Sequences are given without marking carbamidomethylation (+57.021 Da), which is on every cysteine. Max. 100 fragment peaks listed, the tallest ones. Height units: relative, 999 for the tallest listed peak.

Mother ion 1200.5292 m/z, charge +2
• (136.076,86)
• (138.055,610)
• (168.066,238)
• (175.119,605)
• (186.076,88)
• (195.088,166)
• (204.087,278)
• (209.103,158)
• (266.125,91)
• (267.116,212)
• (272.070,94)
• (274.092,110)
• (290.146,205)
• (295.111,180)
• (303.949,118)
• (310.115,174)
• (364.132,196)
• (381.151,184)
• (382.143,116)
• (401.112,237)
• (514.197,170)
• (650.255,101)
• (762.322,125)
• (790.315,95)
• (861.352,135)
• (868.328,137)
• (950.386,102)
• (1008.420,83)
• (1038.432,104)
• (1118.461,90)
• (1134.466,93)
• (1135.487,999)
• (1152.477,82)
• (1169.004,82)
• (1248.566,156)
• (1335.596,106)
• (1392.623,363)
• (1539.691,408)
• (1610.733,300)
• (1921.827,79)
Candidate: MYSVN[Deamidated]GHAFGSLPGLSMCAEDR (prob. 95%)
Modifications: deamidation on N5 | Formula: C101H154N28O34S3 | Theoretical neutral mass: 2399.0344 Da | Precursor mass error: +3.9 ppm | Explained intensity: 72% | Source protein: Ceruloplasmin (CP, F6PQ46) | Location: 258-279 | Taxon: Equus caballus
What each peak is: {"immonium Y": 136.076, "y1": 175.119, "int GH": 195.088, "int HA": 209.103, "int GHA": 266.125, "a2": 267.116, "y2": 290.146, "b2": 295.111, "int N[Deamidated]GH": 310.115, "b3-H2O": 364.132, "int N[Deamidated]GHA": 381.151, "b3": 382.143, "y5": 650.255, "a7": 762.322, "b7": 790.315, "b8": 861.352, "y7": 868.328, "b9": 1008.420, "y9": 1038.432, "y10-NH3": 1118.461, "b11-H2O": 1134.466, "y10": 1135.487, "b11": 1152.477, "y11": 1248.566, "y12": 1335.596, "y13": 1392.623, "y14": 1539.691, "y15": 1610.733}

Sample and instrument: Origin (species): Equus caballus. Experimental condition: material: synovial fluid; health: osteochondrosis; extract: ProteoMiner low-abundance protein enrichment, on-bead tryptic digest. The sample was digested using trypsin. Data acquired on Q Exactive.